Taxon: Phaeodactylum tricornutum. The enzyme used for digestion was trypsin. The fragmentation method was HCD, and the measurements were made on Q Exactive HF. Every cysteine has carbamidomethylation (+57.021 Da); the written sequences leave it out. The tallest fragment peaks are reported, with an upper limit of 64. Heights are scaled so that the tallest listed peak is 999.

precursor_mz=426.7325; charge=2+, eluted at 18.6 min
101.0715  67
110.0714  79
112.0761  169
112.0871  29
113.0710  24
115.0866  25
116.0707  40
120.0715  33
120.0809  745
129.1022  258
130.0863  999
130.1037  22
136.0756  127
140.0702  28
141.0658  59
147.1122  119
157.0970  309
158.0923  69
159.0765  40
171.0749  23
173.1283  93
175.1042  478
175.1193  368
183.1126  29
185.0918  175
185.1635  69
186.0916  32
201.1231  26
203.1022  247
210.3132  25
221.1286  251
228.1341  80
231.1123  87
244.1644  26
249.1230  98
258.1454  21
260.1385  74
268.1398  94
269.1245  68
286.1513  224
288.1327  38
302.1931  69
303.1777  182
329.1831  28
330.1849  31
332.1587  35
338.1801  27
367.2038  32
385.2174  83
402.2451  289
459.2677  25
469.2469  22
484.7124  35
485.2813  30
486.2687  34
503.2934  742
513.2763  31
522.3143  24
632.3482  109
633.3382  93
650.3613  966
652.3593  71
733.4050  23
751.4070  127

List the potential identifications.
TTFTVQR - firm

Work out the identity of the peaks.
175.1193: y1, 303.1777: y2, 402.2451: y3, 503.2934: y4, 650.3613: y5, 751.4070: y6, 203.1022: b2, 158.0923: y1-NH3, 286.1513: y2-NH3, 385.2174: y3-NH3, 485.2813: y4-H2O, 486.2687: y4-NH3, 632.3482: y5-H2O, 633.3382: y5-NH3, 733.4050: y6-H2O, 367.2038: y6-H2O 2+, 185.0918: b2-H2O, 332.1587: b3-H2O, 173.1283: int(TV-CO), 183.1126: int(TV-H2O), 201.1231: int(TV), 221.1286: int(TF-CO), 228.1341: int(VQ), 231.1123: int(TF-H2O), 249.1230: int(TF), 329.1831: int(TVQ), 101.0715: Imm-Q, 112.0871: Imm-R-NH3, 120.0809: Imm-F

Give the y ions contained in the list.
y1, y2, y3, y4, y5 and y6.

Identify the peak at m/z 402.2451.
The peak at m/z 402.2451 belongs to y3, i.e. the last 3 residues (VQR), charge 1+.

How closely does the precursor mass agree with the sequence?
The calculated m/z is 426.7323, so the error is +0.4 ppm.